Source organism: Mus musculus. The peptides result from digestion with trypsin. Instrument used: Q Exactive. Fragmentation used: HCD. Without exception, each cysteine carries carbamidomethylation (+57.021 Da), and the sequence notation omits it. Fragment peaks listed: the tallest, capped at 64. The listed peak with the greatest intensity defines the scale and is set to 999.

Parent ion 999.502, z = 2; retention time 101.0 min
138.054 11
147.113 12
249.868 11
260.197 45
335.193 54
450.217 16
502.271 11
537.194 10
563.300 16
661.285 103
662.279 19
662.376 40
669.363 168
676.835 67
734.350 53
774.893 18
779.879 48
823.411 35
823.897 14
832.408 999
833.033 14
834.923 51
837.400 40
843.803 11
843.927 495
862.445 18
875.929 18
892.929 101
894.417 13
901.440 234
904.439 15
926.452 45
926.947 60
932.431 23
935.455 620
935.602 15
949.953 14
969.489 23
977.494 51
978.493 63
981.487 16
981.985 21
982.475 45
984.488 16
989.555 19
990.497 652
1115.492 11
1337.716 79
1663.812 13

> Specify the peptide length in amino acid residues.
17 residues in total.

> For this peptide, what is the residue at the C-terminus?
The residue is lysine (K).

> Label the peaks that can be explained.
m/z 147.113: y1
m/z 335.193: y3
m/z 450.217: y4
m/z 563.300: y5
m/z 662.376: y6
m/z 862.445: y8
m/z 1337.716: y11
m/z 669.363: y11 2+
m/z 843.927: y14 2+
m/z 901.440: y15 2+
m/z 661.285: b6
m/z 774.893: b13 2+
m/z 1663.812: b14
m/z 832.408: b14 2+
m/z 875.929: b15 2+
m/z 926.452: b16 2+
m/z 834.923: y14-H2O 2+
m/z 892.929: y15-NH3 2+
m/z 823.411: b14-H2O 2+
m/z 823.897: b14-NH3 2+
m/z 990.497: precursor-H2O 2+
m/z 926.947: b16 2+ isotope

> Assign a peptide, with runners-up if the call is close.
VPDFSDYRRAEVLDSTK
Probability: 99%